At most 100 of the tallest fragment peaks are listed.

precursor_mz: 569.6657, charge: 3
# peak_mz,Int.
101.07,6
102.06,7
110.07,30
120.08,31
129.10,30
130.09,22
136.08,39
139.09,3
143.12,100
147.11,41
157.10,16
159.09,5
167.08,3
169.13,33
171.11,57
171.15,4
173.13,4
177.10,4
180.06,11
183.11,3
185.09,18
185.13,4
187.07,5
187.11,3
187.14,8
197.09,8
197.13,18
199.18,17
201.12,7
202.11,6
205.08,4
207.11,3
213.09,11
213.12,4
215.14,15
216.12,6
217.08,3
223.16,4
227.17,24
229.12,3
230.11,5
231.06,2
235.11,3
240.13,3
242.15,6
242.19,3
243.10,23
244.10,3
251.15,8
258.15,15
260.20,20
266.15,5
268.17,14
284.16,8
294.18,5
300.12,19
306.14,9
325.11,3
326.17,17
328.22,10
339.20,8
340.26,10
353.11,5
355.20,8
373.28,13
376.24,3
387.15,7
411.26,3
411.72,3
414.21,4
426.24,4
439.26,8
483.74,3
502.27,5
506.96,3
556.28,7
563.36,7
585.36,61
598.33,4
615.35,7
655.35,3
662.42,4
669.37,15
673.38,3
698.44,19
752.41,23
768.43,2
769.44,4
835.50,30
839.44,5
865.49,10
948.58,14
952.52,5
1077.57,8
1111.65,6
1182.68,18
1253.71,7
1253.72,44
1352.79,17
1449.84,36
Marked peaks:
mz,ion
147.11,y1
260.20,y2
373.28,y3
187.14,y3^2
585.36,y5
698.44,y6
835.50,y7
948.58,y8
1111.65,y9
1182.68,y10
1253.72,y11
1352.79,y12
1449.84,y13
171.11,b2
258.15,b3
355.20,b4
129.10,y1-H2O
130.09,y1-NH3
242.19,y2-H2O
240.13,b3-H2O
143.12,a2
157.10,int(SP-CO)
167.08,int(SP-H2O)
169.13,int(PV-CO)
173.13,int(LS-CO)
183.11,int(LS-H2O)
185.09,int(SP)
197.13,int(PV)
199.18,int(II-CO)
201.12,int(LS)
207.11,int(AY-CO)
213.09,int(PD)
223.16,int(LH-CO)
227.17,int(II)
229.12,int(DI)
235.11,int(AY)
242.15,int(VAA)
251.15,int(LH)
266.15,int(SPV-H2O)
268.17,int(PVA)
284.16,int(SPV)
306.14,int(AAY)
326.17,int(IPD)
339.20,int(PVAA)
439.26,int(IPDI)
502.27,int(PVAAY)
615.35,int(PVAAYL)
110.07,immonium H
136.08,immonium Y
Call: GLSPVAAYLHIPDIIK, confident
Modifications: none
Share of listed intensity explained: 72%
Cleavages seen: 13 of 15
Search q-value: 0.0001
Source protein: Pyruvate carboxylase (pcxb, F1QYZ6)

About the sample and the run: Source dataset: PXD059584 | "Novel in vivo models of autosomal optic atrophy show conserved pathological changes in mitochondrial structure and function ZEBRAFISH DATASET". Derived from Danio rerio. The sample: material: larval heads. Proteolysis: trypsin. Recorded on Q Exactive. Multiply charged fragments may be listed at their singly charged m/z, since the data were charge-deconvoluted.